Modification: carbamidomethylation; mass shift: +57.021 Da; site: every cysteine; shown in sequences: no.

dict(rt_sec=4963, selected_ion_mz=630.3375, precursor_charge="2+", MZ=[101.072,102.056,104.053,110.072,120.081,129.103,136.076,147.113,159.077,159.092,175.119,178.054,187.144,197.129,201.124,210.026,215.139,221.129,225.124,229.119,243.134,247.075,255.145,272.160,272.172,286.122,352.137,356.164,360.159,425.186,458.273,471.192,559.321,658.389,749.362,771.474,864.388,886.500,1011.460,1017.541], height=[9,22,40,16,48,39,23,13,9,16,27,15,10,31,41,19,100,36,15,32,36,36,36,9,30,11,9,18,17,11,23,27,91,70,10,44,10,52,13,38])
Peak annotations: 102.06 is a1 | 104.05 is M immonium | 175.12 is y1 | 197.13 is int. VP | 201.12 is int. VT | 215.14 is a2 | 225.12 is b2-H2O | 229.12 is int. DL | 243.13 is b2 | 247.08 is int. MD | 255.15 is y2-NH3 | 272.17 is y2 | 356.16 is b3-H2O | 360.16 is int. LMD | 458.27 is y4 | 471.19 is b4-H2O | 559.32 is y5 | 658.39 is y6 | 771.47 is y7 | 886.50 is y8 | 1017.54 is y9
Call: ELMDLVTSVPR 99%
Modified residues: none | Elemental formula: C54H94N14O18S | Calculated mass: 1258.6591 Da | Precursor mass error: +1.1 ppm | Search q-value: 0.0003

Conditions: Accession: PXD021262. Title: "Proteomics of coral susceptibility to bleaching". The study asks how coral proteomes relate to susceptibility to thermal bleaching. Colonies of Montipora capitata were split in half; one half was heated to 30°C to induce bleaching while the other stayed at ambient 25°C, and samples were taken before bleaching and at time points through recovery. Sample conditions: organism: Montipora capitata; material: coral tissue and skeletal matrix. Digestion enzyme: trypsin. Recorded with HCD fragmentation (instrument: Q Exactive).